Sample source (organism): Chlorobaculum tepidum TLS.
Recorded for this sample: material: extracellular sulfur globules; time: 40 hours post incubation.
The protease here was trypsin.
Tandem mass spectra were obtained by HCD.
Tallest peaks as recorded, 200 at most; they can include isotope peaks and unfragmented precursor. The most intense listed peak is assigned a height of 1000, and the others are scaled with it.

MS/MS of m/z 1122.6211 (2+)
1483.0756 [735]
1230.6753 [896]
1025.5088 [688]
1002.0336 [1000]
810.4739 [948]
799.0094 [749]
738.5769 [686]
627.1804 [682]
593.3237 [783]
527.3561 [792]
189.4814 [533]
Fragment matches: 527.36: y5; 810.47: y8 +PAD
Top hit: ILAAEGFIVM[Oxidation]PYIPADPVLAK (0.60)
Observed mass: 2243.228 Da